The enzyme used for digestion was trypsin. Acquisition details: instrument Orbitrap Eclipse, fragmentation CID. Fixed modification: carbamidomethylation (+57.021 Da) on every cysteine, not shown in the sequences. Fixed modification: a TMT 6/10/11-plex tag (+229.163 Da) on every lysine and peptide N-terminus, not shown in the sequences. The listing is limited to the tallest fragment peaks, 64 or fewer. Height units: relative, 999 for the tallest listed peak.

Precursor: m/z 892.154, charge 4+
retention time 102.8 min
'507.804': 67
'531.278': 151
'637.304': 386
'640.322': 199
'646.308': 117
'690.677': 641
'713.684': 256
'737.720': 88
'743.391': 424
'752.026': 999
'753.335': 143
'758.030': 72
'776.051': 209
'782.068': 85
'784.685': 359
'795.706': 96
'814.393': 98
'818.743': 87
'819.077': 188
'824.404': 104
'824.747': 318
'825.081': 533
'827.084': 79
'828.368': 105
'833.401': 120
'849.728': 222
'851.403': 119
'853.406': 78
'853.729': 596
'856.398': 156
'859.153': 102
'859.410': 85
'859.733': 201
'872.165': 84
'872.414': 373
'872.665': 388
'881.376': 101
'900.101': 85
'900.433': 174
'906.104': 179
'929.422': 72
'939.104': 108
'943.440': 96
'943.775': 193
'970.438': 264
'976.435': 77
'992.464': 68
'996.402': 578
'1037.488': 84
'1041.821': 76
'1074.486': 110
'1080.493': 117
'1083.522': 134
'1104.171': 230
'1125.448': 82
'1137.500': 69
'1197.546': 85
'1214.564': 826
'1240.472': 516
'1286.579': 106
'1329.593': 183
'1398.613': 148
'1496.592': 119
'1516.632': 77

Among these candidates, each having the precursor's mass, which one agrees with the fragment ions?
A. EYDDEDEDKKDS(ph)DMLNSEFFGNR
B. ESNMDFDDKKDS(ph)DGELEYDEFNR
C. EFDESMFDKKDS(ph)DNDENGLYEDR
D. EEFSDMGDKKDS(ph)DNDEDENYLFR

The answer is A, EYDDEDEDKKDS(ph)DMLNSEFFGNR. Matches among the b and y ions: 17 for A, 2 for B, 0 for C and 0 for D.

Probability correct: 0.99
Ion assignments: y5 640.322 | y7 856.398 | y8 970.438 | y9 1083.522 | y10 1214.564 | y11 1329.593 | y12 1496.592 | y15+++ 776.051 | y16+++ 814.393 | b3 637.304 | b5 881.376 | b6 996.402 | b7 1125.448 | b8 1240.472 | b11+++ 690.677 | b13+++ 784.685 | b14+++ 828.368 | y10-NH3 1197.546 | y12-H3PO4 1398.613 | y14-NH3++ 976.435